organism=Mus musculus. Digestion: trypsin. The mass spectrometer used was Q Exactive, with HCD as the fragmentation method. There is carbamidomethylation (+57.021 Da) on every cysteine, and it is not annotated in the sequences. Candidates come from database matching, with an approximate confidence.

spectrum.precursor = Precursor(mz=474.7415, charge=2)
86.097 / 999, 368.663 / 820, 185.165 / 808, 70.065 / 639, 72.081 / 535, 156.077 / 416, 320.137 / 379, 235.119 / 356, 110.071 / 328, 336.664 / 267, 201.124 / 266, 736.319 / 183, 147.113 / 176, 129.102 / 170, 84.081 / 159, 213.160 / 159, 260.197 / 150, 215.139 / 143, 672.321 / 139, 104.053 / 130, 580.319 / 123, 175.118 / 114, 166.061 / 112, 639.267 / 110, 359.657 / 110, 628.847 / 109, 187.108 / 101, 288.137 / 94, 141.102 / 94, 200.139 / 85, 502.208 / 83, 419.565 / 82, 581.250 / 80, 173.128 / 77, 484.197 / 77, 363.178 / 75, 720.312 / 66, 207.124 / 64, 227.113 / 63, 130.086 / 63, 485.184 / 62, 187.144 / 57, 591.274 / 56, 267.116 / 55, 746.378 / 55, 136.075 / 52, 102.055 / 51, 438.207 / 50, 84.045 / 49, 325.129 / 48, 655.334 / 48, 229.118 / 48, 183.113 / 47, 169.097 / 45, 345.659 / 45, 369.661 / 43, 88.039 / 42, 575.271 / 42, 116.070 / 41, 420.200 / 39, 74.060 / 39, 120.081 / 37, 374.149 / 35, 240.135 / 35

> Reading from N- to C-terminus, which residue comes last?
Histidine [H].

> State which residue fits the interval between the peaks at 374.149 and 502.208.
It works out to 128.059, which fits glutamine (Q) (residue mass 128.059).

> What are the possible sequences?
LVPHQM[Oxidation]AH (99%)

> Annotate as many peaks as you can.
| m/z | ion |
|---|---|
| 86.097 | imm. L/I |
| 368.663 | y6++ |
| 185.165 | a2 |
| 70.065 | imm. P |
| 72.081 | imm. V |
| 156.077 | y1 |
| 320.137 | y5++ |
| 235.119 | internal PH |
| 110.071 | imm. H |
| 336.664 | y6-CH4SO++ |
| 736.319 | y6 |
| 213.160 | b2 |
| 672.321 | y6-CH4SO |
| 104.053 | imm. M |
| 639.267 | y5 |
| 288.137 | y5-CH4SO++ |
| 502.208 | y4 |
| 581.250 | internal PHQM[Oxidation]A |
| 484.197 | y4-H2O |
| 363.178 | internal PHQ |
| 207.124 | internal PH-CO |
| 227.113 | y2 |
| 485.184 | y4-NH3 |
| 438.207 | y4-CH4SO |
| 84.045 | imm. Q-NH3 |
| 575.271 | y5-CH4SO |
| 374.149 | y3 |

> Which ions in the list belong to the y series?
y1, y2, y3, y4, y5 and y6.

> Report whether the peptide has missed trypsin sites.
Missed sites: 0.

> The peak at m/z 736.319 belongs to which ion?
You are looking at y6 at m/z 736.319, which corresponds to the last 6 residues (PHQMAH), charge 1+.